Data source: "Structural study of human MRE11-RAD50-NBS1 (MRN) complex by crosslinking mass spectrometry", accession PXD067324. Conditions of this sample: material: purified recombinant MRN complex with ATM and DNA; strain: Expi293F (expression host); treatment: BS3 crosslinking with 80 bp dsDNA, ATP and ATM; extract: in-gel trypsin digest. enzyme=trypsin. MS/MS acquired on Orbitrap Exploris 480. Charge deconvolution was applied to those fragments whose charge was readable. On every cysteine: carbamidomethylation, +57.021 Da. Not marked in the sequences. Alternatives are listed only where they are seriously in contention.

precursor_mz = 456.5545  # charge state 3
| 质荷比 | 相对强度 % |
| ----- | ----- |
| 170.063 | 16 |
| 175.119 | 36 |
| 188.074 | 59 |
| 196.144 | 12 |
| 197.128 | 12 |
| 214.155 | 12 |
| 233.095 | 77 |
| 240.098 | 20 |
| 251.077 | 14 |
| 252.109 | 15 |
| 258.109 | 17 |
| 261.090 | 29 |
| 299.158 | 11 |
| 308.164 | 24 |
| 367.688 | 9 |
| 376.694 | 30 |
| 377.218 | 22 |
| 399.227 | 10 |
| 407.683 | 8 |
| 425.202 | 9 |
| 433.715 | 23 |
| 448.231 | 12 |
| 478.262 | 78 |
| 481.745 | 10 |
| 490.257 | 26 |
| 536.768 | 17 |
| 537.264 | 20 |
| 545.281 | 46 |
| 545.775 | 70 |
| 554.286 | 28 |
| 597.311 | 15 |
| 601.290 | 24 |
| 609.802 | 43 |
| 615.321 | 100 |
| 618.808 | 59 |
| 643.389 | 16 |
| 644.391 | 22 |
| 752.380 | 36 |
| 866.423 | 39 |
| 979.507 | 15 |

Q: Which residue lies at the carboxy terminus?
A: The residue is arginine (R).

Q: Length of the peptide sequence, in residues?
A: 11 amino acid residues.

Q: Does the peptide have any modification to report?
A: No reportable modification.

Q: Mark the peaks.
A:
  175.119 y1
  377.218 y3
  478.262 y4
  615.321 y5
  308.164 y5 2+
  752.380 y6
  376.694 y6 2+
  866.423 y7
  433.715 y7 2+
  979.507 y8
  490.257 y8 2+
  554.286 y9 2+
  618.808 y10 2+
  261.090 b2
  597.311 y5-H2O
  299.158 y5-H2O 2+
  367.688 y6-H2O 2+
  425.202 y7-NH3 2+
  481.745 y8-NH3 2+
  545.281 y9-H2O 2+
  545.775 y9-NH3 2+
  609.802 y10-H2O 2+
  233.095 a2
  240.098 int(EQ-H2O)
  252.109 int(NH)
  258.109 int(EQ)

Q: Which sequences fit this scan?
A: MEQLNHHTTTR (prob. 99%)

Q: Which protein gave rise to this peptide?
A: DNA repair protein RAD50 (RAD50, Q92878), residues 525 to 535.